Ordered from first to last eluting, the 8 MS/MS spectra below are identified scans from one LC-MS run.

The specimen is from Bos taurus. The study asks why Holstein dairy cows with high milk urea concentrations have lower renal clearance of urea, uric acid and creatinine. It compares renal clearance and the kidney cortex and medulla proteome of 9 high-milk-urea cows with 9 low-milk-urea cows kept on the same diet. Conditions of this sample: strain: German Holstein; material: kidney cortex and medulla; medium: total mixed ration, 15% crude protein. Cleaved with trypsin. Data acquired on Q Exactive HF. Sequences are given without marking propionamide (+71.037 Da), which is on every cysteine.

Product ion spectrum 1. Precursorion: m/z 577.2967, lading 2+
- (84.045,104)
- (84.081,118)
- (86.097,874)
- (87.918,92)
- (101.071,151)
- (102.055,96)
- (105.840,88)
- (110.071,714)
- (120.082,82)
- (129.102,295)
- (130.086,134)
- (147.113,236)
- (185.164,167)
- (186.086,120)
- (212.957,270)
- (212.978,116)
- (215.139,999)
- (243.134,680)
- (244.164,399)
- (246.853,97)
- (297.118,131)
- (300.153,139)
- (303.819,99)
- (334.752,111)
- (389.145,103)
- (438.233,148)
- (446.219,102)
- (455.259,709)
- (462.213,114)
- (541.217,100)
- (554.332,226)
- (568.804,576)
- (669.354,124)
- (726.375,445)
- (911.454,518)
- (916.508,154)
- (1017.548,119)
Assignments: 215.139: a2, 86.097: L/I immonium, 455.259: y4, 243.134: b2, 911.454: y9, 726.375: y7, 244.164: y2, 129.102: y1-H2O, 147.113: y1, 554.332: y5, 101.071: Q immonium, 438.233: y4-NH3, 300.153: b3, 130.086: y1-NH3, 669.354: y6, 186.086: int(GQ), 84.081: K-NH3 immonium, 84.045: E-H2O immonium, 102.055: E immonium
Candidate: LEGQGDVPNPK
Estimated confidence: 99%
Error: +1.2 ppm | Bonds covered: 8 of 10 | Species: Bos taurus | Observed mass: 1152.579 Da

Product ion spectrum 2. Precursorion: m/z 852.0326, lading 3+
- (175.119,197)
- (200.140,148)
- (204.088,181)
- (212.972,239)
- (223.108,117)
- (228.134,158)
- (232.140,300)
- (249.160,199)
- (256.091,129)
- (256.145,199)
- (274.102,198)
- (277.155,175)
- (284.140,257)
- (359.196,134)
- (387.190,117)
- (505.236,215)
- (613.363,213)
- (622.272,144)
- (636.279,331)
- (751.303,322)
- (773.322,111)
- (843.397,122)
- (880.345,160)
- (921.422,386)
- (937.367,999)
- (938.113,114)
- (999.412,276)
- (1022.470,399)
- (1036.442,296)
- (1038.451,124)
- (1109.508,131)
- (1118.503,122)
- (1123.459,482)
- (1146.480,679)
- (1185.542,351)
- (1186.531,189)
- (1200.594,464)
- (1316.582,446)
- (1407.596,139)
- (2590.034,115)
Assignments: 937.367: y9, 1146.480: b10, 1123.459: y11, 636.279: y6, 751.303: y7, 232.140: y2, 1036.442: y10, 999.412: b9, 284.140: int(PW), 505.236: y5, 256.145: int(PW-CO), 274.102: int(SAD), 175.119: y1, 880.345: y8, 622.272: b11(2+), 256.091: int(SAD-H2O), 223.108: a2, 773.322: b7
Candidate: SYQAEHGPEFPWSVGEDMSADGR picked at isotope +2
Estimated confidence: 99%
Bonds covered: 13 of 22 | Species: Bos taurus | Observed mass: 2553.076 Da (M+2 peak)

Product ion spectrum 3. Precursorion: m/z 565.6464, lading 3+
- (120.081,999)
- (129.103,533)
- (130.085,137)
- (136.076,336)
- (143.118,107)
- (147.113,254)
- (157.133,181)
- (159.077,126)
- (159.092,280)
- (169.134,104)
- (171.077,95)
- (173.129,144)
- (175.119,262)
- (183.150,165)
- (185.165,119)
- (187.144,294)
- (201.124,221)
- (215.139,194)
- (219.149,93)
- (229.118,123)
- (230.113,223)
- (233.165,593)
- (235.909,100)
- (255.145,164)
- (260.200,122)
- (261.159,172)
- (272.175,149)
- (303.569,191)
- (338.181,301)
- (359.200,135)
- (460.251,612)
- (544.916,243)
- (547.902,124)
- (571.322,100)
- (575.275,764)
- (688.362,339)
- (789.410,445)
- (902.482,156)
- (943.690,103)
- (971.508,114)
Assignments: 120.081: F immonium, 575.275: y5, 460.251: y4, 233.165: a2, 789.410: y7, 688.362: y6, 187.144: int(LT-CO), 175.119: y1, 230.113: int(SAA), 201.124: int(SL), 215.139: int(LT), 261.159: b2, 255.145: y2-NH3, 272.175: y2, 173.129: int(SL-CO), 359.200: y3, 159.077: int(SA), 229.118: int(LD), 971.508: y9-H2O
Candidate: LFSAALTSLTLDTSPR picked at isotope +2
Estimated confidence: 99%
Bonds covered: 8 of 15 | Species: Bos taurus | Observed mass: 1693.917 Da (M+2 peak)

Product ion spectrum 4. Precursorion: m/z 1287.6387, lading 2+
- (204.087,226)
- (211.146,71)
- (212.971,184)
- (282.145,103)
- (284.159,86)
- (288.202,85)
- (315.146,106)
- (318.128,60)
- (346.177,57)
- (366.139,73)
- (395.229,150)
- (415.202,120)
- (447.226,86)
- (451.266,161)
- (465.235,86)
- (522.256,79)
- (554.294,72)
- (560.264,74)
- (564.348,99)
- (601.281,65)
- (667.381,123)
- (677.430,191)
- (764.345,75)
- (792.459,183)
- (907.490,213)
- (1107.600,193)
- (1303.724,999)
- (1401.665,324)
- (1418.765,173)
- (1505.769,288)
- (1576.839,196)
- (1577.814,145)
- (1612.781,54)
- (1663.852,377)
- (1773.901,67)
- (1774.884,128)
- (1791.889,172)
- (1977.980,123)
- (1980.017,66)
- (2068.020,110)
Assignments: 1303.724: y11, 1663.852: y15, 1505.769: y13, 907.490: y7, 1576.839: y14, 1107.600: y9, 677.430: y5, 792.459: y6, 1418.765: y12, 1791.889: y16, 451.266: y3, 1774.884: y16-NH3, 1977.980: y17, 315.146: int(WQ), 564.348: y4, 465.235: b4, 447.226: b4-H2O, 288.202: y2, 764.345: b6-H2O, 1773.901: y16-H2O, 318.128: int(MW), 346.177: b3-H2O
Candidate: YSLTMWQSASDPVTVDDLLYIR picked at isotope +1
Estimated confidence: 99%
Bonds covered: 15 of 21 | Species: Bos taurus | Observed mass: 2573.263 Da (M+1 peak)

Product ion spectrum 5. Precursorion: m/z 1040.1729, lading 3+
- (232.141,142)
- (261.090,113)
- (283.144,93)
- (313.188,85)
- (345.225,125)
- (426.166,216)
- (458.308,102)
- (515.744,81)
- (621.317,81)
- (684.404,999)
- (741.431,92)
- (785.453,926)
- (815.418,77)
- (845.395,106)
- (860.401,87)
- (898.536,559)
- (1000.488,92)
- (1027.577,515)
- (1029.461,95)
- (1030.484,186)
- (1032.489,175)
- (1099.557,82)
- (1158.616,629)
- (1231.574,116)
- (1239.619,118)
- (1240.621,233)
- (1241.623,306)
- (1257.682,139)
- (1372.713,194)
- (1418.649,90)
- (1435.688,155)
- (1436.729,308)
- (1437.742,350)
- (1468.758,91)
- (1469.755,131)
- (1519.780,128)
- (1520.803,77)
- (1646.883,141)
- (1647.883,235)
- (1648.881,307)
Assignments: 684.404: y6, 785.453: y7, 1158.616: y10, 898.536: y8, 1027.577: y9, 426.166: int(YFD), 1372.713: y12, 232.141: y2, 1257.682: y11, 1519.780: y13, 345.225: y3, 1231.574: b13, 261.090: int(ME), 458.308: y4, 1418.649: b15-NH3, 860.401: b9, 313.188: b3
Candidate: ALQSTGMGNSGNLGFYFDVMEITPEIIGR picked at isotope +1
Estimated confidence: 98%
Bonds covered: 14 of 28 | Species: Bos taurus | Observed mass: 3117.497 Da (M+1 peak)

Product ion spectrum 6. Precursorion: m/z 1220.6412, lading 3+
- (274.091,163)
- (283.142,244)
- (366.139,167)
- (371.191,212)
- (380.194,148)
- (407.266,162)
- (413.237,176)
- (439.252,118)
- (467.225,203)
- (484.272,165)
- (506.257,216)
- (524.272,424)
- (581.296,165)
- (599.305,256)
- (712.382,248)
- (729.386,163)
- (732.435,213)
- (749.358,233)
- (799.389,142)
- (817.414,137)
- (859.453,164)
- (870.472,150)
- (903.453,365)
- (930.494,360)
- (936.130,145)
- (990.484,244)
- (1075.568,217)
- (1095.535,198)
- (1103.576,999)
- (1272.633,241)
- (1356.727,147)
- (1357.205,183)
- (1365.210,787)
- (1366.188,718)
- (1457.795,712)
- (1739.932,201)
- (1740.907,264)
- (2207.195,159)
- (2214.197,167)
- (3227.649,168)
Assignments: 1103.576: y21(2+), 1365.210: y26(2+), 1457.795: y13, 524.272: int(PPISE), 930.494: b9, 599.305: b6, 712.382: b7, 283.142: int(PGQ), 1075.568: y9, 732.435: y6, 371.191: int(LAAD), 467.225: int(PPGQS), 1739.932: y16, 413.237: b4, 484.272: b5, 581.296: b6-H2O, 859.453: b8, 407.266: y3, 870.472: y16(2+), 380.194: int(PPGQ), 439.252: int(PLDL)
Candidate: DLLAADIFAPPISEPPGQSPGQPATLQTNPLDLFK picked at isotope +1
Estimated confidence: 90%
Bonds covered: 12 of 34 | Species: Bos taurus | Observed mass: 3658.902 Da (M+1 peak)

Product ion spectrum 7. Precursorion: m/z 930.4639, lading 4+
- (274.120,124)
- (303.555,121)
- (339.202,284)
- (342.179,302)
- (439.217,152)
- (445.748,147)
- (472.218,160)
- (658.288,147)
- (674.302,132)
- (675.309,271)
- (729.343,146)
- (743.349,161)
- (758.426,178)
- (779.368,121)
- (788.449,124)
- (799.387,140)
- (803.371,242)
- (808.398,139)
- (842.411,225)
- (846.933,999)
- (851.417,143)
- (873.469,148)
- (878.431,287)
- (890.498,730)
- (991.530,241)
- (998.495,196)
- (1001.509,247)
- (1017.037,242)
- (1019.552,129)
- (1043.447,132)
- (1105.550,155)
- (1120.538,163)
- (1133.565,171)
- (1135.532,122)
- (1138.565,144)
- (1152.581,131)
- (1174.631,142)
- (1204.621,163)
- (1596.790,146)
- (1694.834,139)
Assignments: 846.933: y14(2+), 890.498: y7, 342.179: int(PPF), 339.202: int(QPI), 675.309: int(PPFFAD), 842.411: b7, 998.495: b9, 1133.565: y9, 1204.621: y10, 472.218: b4, 439.217: y3, 873.469: y7-NH3, 658.288: b5, 445.748: y7(2+), 729.343: b6
Candidate: AVDWWALGVLIYEM(+15.99)AAGYPPFFADQPIQIYEK picked at isotope +1
Estimated confidence: 90%
Bonds covered: 10 of 31 | Observed mass: 3717.826 Da (M+1 peak)

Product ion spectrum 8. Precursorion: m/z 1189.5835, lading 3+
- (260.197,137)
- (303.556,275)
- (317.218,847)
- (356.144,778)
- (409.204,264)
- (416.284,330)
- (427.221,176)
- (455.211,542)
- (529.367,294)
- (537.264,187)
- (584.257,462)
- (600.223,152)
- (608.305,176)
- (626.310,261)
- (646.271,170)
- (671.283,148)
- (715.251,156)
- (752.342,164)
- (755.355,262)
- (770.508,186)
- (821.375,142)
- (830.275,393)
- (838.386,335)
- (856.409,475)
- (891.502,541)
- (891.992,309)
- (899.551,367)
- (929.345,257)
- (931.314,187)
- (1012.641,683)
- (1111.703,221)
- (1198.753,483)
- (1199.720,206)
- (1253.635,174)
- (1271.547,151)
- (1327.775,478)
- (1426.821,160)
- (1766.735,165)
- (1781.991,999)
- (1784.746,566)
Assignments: 1781.991: y16, 317.218: y3, 356.144: int(PEE), 1012.641: y9, 1784.746: b17, 455.211: int(VPEE), 891.502: y16(2+), 1198.753: y11, 1327.775: y12, 856.409: b8, 584.257: int(PEEVE), 899.551: y8, 838.386: b8-H2O, 416.284: y4, 529.367: y5, 409.204: b4-H2O, 755.355: b7, 626.310: b6, 1111.703: y10, 537.264: b5-H2O, 770.508: y7, 427.221: b4, 608.305: b6-H2O, 1766.735: b17-H2O, 600.223: int(PDSDGQ), 671.283: int(PEEVES), 260.197: y2
Candidate: EPVTQAETPDSDGQDDVPEEVESVIEQLLVGLK picked at isotope +1
Estimated confidence: 90%
Bonds covered: 15 of 32 | Species: Bos taurus | Observed mass: 3565.729 Da (M+1 peak)